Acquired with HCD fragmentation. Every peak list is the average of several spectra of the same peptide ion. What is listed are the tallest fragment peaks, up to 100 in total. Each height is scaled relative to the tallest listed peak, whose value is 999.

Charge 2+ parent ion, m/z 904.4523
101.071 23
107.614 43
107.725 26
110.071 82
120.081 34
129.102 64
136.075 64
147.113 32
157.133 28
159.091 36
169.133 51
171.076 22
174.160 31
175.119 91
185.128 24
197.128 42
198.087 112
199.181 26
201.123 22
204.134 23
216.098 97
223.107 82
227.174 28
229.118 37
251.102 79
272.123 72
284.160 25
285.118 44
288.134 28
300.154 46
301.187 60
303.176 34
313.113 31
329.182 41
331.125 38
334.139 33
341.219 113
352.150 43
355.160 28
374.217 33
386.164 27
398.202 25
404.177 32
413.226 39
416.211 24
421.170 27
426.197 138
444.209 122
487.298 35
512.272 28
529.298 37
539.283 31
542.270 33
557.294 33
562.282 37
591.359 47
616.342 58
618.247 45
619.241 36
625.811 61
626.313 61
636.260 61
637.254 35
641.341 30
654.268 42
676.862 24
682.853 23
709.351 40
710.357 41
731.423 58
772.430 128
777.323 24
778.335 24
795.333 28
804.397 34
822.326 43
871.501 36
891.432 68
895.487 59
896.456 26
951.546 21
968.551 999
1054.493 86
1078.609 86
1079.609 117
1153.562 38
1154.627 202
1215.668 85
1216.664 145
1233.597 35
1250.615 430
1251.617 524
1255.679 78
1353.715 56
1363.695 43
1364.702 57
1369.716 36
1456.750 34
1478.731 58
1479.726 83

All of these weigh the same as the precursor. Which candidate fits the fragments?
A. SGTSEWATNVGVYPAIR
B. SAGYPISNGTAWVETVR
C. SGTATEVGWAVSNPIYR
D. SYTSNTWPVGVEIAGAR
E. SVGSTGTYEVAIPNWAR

SYTSNTWPVGVEIAGAR, listed as D.

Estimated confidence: 0.99
Interpreted peaks: y1 at 175.12, y3 at 303.18, y4 at 374.22, y5 at 487.30, y6 at 616.34, y8 at 772.43, y9 at 871.50, y10 at 968.55, y11 at 1154.63, y12 at 1255.68, y13 at 1369.72, y14 at 1456.75, b2 at 251.10, b3 at 352.15, b6 at 654.27, b3-H2O at 334.14, b4-H2O at 421.17, b6-H2O at 636.26, a2 at 223.11, internal TSNT at 404.18, Imm-Y at 136.08, Imm-W at 159.09, b6-H2O isotope at 637.25